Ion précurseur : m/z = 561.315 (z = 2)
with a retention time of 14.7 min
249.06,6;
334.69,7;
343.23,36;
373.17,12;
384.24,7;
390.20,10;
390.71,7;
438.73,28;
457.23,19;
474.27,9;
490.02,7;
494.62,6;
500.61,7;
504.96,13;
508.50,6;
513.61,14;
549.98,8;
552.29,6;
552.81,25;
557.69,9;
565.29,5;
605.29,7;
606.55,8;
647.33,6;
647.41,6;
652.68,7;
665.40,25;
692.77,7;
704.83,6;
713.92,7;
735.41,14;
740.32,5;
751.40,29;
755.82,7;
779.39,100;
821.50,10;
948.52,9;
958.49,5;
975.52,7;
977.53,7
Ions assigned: y3 343.23, b6 2+ 390.20, b7 2+ 438.73, b3 457.23, precursor-NH3 2+ 552.81, y6 665.40, a6 751.40, b6 779.39, y7 821.50, b8-NH3 958.49, b8 975.52
Best hit: NWRPPQPVK
Probability: 98%
PTMs: none
Molecular formula: C52H80N16O12
Explained intensity: 57%
Bond coverage: 5 of 8
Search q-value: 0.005
Source protein: Carbonic anhydrase 3 (Ca3, P16015)
Neutral mass: 1120.615 Da

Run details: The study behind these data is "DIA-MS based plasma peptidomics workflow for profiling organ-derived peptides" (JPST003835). The sample derives from Mus musculus. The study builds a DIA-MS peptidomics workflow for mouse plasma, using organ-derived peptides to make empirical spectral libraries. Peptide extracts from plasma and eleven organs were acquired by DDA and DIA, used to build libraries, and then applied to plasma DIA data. Conditions of this sample: material: liver; extract: endogenous peptide extract. Protease: none. Tandem mass spectra were obtained on timsTOF HT.